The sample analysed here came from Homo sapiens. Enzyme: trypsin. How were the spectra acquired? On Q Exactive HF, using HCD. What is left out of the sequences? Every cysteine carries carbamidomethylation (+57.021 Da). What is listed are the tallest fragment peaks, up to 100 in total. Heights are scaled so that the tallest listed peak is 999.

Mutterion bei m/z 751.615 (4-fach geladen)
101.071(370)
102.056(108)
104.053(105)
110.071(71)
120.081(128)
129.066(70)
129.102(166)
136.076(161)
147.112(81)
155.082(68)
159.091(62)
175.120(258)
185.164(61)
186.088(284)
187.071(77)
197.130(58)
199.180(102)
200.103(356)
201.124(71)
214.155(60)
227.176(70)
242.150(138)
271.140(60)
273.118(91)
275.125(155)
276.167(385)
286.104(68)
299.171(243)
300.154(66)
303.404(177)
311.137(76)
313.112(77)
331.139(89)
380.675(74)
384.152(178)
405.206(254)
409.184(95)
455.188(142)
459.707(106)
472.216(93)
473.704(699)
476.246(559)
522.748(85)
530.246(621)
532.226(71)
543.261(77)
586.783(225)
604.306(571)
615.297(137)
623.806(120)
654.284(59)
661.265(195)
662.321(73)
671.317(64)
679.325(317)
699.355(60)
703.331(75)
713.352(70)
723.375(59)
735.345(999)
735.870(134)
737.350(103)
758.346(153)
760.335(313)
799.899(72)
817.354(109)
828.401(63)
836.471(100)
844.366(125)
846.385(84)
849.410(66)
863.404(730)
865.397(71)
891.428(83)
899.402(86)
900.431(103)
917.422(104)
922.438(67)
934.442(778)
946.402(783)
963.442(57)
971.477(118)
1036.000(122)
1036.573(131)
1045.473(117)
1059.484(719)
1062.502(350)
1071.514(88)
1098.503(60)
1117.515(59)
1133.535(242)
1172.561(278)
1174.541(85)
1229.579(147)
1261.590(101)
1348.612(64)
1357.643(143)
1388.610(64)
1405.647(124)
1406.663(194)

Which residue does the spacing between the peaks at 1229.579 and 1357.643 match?
It works out to 128.064, which fits glutamine (Q) (residue mass 128.059).

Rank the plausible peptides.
{"HHQEEVGELLGQIQGSGAAQAQMQAETR": 0.99}

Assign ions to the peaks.
y1 (175.120); y2 (276.167); y3 (405.206); y4 (476.246); y5 (604.306); y6 (735.345); y7 (863.404); y8 (934.442); y9 (1062.502); y10 (1133.535); y12 (1261.590); y13 (1348.612); y14 (1405.647); y14^2+ (703.331); b2 (275.125); b4 (532.226); b5 (661.265); b5^2+ (331.139); b6 (760.335); b6^2+ (380.675); b7 (817.354); b7^2+ (409.184); b8 (946.402); b8^2+ (473.704); b9 (1059.484); b9^2+ (530.246); b10 (1172.561); b10^2+ (586.783); b11 (1229.579); b11^2+ (615.297); b12 (1357.643); b12^2+ (679.325); b13^2+ (735.870); b14^2+ (799.899); b15^2+ (828.401); b17^2+ (900.431); b19^2+ (971.477); y7-NH3 (846.385); y8-NH3 (917.422); y9-NH3 (1045.473); y9-H2O^2+ (522.748); y14-NH3 (1388.610); y15-H2O^2+ (758.346); b17-H2O^2+ (891.428); b27-NH3^2+ (1406.663); int(GA) (129.066); int(GQ) (186.088); int(GE) (187.071); int(LL-CO) (199.180); int(AQ) (200.103); int(QI-CO) (214.155); int(LL) (227.176); int(QI) (242.150); int(AAQ) (271.140); int(QGS) (273.118); int(LGQ) (299.171); int(GEL) (300.154); imm. Q (101.071); imm. E (102.056); imm. M (104.053); imm. H (110.071)

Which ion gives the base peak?
Ion y6 is the peak at m/z 735.345: the last 6 residues (MQAETR), charge 1+.

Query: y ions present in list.
y1, y2, y3, y4, y5, y6, y7, y8, y9, y10, y12, y13 and y14.

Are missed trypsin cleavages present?
Zero.